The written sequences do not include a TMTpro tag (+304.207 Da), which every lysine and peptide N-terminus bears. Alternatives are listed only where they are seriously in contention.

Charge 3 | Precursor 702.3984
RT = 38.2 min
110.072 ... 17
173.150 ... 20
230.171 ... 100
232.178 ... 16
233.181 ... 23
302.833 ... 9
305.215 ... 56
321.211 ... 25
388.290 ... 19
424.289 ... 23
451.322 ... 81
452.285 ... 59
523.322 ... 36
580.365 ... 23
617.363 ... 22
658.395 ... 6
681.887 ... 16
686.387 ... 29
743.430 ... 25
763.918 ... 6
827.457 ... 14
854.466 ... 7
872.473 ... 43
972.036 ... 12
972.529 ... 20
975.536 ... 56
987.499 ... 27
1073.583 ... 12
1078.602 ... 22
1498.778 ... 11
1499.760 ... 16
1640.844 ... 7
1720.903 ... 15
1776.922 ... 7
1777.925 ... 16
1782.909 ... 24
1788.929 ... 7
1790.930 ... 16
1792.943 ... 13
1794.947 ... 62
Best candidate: FAYKDEYEK [99%]
Monoisotopic mass: 2104.1662 Da
Intensity explained: 46%
Bond coverage: 8 of 8
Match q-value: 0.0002
Order taken from the database: none
Explained peaks: y1 at 451.32; y2 at 580.37; y3 at 743.43; y4 at 872.47; y5 at 987.50; y8 2+ at 827.46; b1 at 452.29; b2 at 523.32; b3 at 686.39; b5 2+ at 617.36; b6 2+ at 681.89; y4-H2O at 854.47; a1 at 424.29; a3 at 658.40; tag ion at 305.22

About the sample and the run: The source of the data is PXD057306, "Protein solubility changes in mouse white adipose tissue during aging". Species sampled: Mus musculus. Recorded for this sample: run type: fraction series; material: white adipose tissue; fraction: basic pH reverse phase fraction 34. The protease here was trypsin. Acquisition: HCD on Q Exactive HF.